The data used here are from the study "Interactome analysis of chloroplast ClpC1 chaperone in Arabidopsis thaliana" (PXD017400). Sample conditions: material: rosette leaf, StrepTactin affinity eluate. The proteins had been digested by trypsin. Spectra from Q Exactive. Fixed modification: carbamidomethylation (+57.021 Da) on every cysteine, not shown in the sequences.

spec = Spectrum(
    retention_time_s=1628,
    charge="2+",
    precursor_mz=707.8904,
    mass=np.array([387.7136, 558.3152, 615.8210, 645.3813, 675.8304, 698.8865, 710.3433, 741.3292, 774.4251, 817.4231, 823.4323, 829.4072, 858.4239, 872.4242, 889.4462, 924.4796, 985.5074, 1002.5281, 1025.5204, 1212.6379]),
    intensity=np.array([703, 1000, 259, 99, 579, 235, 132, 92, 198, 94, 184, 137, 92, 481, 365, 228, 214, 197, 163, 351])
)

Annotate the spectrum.
| m/z | ion |
|---|---|
| 645.3813 | y6 |
| 774.4251 | y7 |
| 387.7136 | y7++ |
| 889.4462 | y8 |
| 1002.5281 | y9 |
| 558.3152 | y10++ |
| 615.8210 | y11++ |
| 872.4242 | y8-NH3 |
| 985.5074 | y9-NH3 |
| 1212.6379 | y11-H2O |
| 823.4323 | b8-H2O |
| 698.8865 | prec-H2O++ |

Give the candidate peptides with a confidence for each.
AIDLIDEAGSRVR
Assignment confidence: confident, 99%